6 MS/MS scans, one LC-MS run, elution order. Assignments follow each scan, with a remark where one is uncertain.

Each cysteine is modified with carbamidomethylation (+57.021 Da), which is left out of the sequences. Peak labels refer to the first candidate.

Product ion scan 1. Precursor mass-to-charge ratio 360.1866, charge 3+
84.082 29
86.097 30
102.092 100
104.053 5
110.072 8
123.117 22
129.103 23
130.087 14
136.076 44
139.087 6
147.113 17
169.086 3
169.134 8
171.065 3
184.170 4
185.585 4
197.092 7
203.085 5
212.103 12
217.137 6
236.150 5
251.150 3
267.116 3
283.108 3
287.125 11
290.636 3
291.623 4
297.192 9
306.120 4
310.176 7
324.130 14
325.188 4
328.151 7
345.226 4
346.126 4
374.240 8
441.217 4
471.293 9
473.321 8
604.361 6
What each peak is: 147.113 y1 +K; 604.361 y5; 129.103 y1-H2O; 130.087 y1-NH3; 84.082 immonium K-NH3; 86.097 immonium L/I; 104.053 immonium M
Ranked matches:
- DLDMKETVK (prob. 0.90)
PTMs: none
Monoisotopic mass: 1077.5376 Da
Bond coverage: 2 of 8
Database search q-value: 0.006
From protein: Pup deamidase/depupylase (dop, A0A0K2GGI6)

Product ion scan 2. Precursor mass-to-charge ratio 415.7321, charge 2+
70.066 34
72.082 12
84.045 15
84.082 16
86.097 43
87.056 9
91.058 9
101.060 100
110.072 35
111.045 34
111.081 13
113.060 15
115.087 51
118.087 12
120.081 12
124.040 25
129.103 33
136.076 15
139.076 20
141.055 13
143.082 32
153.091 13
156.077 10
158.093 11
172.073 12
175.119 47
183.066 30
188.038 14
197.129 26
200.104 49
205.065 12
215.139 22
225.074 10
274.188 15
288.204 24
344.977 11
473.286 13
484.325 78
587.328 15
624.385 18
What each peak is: 175.119 y1 +R; 274.188 y2 +V; 484.325 y4 +PL; 143.082 b2 +AA; 200.104 b3 +G; 158.093 y1-NH3; 624.385 y6-CH4SO; 115.087 a2; 70.066 immonium P; 72.082 immonium V; 86.097 immonium L/I
Ranked matches:
- AAGM(ox)PLVR (prob. 0.99)
PTMs: oxidation on M4
Monoisotopic mass: 829.4480 Da
Bond coverage: 5 of 7
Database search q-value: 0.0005
From protein: Multidrug efflux system protein (NITMOv2_0025, A0A0K2G6J6)

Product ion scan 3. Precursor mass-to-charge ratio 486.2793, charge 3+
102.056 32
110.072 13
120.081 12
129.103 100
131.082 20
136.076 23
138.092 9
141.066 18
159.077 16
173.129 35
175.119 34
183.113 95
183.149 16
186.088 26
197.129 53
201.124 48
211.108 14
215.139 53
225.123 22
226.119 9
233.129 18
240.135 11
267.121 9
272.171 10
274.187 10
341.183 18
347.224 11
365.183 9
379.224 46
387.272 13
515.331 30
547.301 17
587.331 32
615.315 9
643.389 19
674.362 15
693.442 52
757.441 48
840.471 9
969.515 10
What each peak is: 175.119 y1 +R; 272.171 y2 +P; 547.301 y4 +KM(ox); 757.441 y6 +PI; 379.224 y6^2+; 693.442 y6-CH4SO; 347.224 y6-CH4SO^2+; 225.123 b2-H2O; 102.056 a1; 215.139 a2
Ranked matches:
- ELGTVTVPIKM(ox)PR (prob. 0.90)
PTMs: oxidation on M11
Monoisotopic mass: 1455.8119 Da
Bond coverage: 4 of 12
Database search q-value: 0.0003
From protein: Large ribosomal subunit protein bL9 (rplI, A0A0K2G6G8)

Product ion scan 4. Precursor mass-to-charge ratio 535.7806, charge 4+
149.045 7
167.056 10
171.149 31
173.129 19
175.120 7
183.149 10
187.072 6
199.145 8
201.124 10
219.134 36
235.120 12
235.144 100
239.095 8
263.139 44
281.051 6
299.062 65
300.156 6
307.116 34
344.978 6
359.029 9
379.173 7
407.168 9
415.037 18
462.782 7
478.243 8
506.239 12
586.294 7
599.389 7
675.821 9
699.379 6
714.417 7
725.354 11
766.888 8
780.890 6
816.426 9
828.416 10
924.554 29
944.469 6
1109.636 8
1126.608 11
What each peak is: 219.134 y2 +SL; 263.139 b2 +VY; 201.124 y2-H2O; 235.144 a2; 407.168 internal GPDH
Ranked matches:
- VYVGPDHPHQAQRPEPISL (prob. 0.60)

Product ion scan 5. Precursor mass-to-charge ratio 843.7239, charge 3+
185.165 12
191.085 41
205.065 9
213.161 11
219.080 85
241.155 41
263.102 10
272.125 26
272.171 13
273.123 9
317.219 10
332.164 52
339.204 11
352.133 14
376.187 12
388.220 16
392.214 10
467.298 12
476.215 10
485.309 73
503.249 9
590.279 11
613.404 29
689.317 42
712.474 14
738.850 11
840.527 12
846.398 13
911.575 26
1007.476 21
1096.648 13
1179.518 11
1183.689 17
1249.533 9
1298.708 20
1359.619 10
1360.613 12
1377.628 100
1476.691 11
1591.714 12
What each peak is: 392.214 y4; 1007.476 y9; 1179.518 y11 +GD; 1377.628 y13 +PT; 689.317 y13^2+; 1476.691 y14 +V; 738.850 y14^2+; 1591.714 y15 +D; 219.080 b2 +SM; 332.164 b3 +L; 1359.619 y13-H2O; 191.085 a2; 185.165 internal LV-CO; 205.065 internal M(ox)G; 213.161 internal LV; 272.125 internal GVD; 352.133 internal M(ox)GF; 1360.613 y13-H2O isotope
Ranked matches:
- SMLVM(ox)GFGVDVPTGDTNERDSTGK (prob. 0.90)
PTMs: oxidation on M5
Monoisotopic mass: 2528.1523 Da
Bond coverage: 8 of 23
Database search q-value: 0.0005
From protein: Transporter (NITMOv2_1616, A0A0K2GAS0)

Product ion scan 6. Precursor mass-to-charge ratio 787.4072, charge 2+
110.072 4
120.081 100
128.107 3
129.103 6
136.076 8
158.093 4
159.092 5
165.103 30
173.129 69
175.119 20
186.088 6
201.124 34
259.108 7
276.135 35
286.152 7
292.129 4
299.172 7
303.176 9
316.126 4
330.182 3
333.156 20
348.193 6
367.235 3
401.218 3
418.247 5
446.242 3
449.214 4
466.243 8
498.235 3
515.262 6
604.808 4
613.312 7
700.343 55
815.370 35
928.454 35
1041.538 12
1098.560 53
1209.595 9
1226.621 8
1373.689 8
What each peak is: 175.119 y1 +R; 303.176 y2 +Q; 466.243 y3 +Y; 613.312 y4 +F; 700.343 y5 +S; 815.370 y6 +D; 928.454 y7 +I; 1041.538 y8 +L; 1098.560 y9 +G; 1226.621 y10 +Q; 1373.689 y11 +F; 201.124 b2 +SI; 348.193 b3 +F; 158.093 y1-NH3; 286.152 y2-NH3; 449.214 y3-NH3; 1209.595 y10-NH3; 604.808 y10-H2O^2+; 330.182 b3-H2O; 515.262 b5-H2O; 173.129 a2; 186.088 internal QG; 276.135 internal FQ; 292.129 internal YQ; 299.172 internal QGL; 333.156 internal FQG; 446.242 internal IFQG; 120.081 immonium F; 136.076 immonium Y
Ranked matches:
- SIFQGLIDSFYQR (prob. 0.99)
PTMs: none
Monoisotopic mass: 1572.7936 Da
Bond coverage: 11 of 12
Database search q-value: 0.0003
From protein: Putative Signal peptide peptidase SppA (NITMOv2_3323, A0A0K2GFI8)

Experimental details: Biological source: Nitrospira moscoviensis. Sample conditions: strain: M-1; genome: NZ_CP011801.1; material: cells; medium: NOB mineral salts medium with nitrite; setting: membrane bioreactor, steady state; extract: membrane protein fraction (DDM solubilised). The peptides come from proteins digested with trypsin. Measured on Q Exactive.